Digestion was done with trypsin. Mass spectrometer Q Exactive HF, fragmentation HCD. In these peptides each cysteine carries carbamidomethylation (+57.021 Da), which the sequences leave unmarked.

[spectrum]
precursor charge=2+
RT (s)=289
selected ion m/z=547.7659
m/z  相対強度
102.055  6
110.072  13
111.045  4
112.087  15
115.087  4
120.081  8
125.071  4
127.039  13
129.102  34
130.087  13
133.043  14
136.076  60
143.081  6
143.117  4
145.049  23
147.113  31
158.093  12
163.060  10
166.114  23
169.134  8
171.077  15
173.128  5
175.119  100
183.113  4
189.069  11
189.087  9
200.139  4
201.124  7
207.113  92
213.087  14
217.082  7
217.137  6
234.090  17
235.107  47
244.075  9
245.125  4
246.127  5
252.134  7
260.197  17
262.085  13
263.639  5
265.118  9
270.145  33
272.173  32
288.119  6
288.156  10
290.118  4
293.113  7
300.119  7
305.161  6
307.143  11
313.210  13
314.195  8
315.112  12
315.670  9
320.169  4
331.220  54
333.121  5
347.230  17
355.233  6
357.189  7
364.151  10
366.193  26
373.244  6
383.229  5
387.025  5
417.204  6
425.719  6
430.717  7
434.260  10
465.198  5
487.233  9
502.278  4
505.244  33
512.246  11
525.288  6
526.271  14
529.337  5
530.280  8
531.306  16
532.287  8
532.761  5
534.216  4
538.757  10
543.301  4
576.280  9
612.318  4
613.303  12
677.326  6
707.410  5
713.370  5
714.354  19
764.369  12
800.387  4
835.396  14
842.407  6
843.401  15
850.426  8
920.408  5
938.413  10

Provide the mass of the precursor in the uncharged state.
Taking the proton mass 1.00728 off the m/z and then multiplying by 2 gives 1093.517 Da.

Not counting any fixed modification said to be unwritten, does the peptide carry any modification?
None to report.

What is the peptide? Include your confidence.
1) AYETSPDRR: 99%

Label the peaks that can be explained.
y1 175.119
y2 331.220
y4 543.301
y5^2 315.670
y6^2 366.193
y7^2 430.717
y8^2 512.246
b2 235.107
b3 364.151
b4 465.198
b8 920.408
y1-NH3 158.093
y2-H2O 313.210
y2-NH3 314.195
y4-H2O 525.288
y4-NH3 526.271
y4-NH3^2 263.639
y5-H2O 612.318
y5-NH3 613.303
y6-H2O 713.370
y6-NH3 714.354
y6-H2O^2 357.189
y7-H2O 842.407
y7-NH3 843.401
b5-H2O 534.216
a2 207.113
p-H2O^2 538.757
TS-H2O internal 171.077
TS internal 189.087
PD internal 213.087
YE-CO internal 265.118
YE internal 293.113
SPD internal 300.119
imm(E) 102.055
imm(R-NH3) 112.087
imm(Y) 136.076

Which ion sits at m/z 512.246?
The peak at m/z 512.246 is the ion y8^2, which here means the last 8 residues (YETSPDRR), charge 2+.